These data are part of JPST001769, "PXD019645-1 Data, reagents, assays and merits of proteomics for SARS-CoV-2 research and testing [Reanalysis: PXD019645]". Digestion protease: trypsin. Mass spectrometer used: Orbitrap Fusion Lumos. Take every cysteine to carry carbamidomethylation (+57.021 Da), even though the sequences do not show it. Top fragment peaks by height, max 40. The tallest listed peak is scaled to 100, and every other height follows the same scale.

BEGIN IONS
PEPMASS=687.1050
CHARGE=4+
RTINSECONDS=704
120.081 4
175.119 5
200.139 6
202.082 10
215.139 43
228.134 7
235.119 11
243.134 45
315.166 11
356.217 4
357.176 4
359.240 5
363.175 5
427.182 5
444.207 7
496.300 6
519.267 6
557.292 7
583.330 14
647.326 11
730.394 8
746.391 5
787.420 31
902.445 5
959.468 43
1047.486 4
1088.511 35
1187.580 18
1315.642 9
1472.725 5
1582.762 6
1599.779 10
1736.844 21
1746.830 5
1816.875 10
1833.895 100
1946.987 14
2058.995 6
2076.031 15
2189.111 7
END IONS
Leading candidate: LELSNLEIPHQGVQVEGDGFSHAIR
Confidence: 99%
Modifications: none | Formula: C120H189N35O39 | Calculated monoisotopic mass: 2744.3882 Da | Precursor error: +1.0 ppm | Neutral mass: 2744.391 Da | Residues the ladder does not order: L1-E2, S4-N5, Q11-V13, A23-I24
Marked peaks: y1 = 175.119; y3 = 359.240; y4 = 496.300; y5 = 583.330; y6 = 730.394; y7 = 787.420; y8 = 902.445; y9 = 959.468; y10 = 1088.511; y11 = 1187.580; y12 = 1315.642; y15 = 1599.779; y16 = 1736.844; y17 = 1833.895; y18 = 1946.987; y19 = 2076.031; y20 = 2189.111; b2 = 243.134; b3 = 356.217; b5 = 557.292; y15-NH3 = 1582.762; y17-NH3 = 1816.875; y19-NH3 = 2058.995; a2 = 215.139; internal NL-CO = 200.139; internal SN = 202.082; internal NL = 228.134; internal PH = 235.119; internal LSN = 315.166; internal NLE = 357.176; internal PHQ = 363.175; internal ELSN = 444.207; internal PHQGV = 519.267; internal PHQGVQ = 647.326; imm. F = 120.081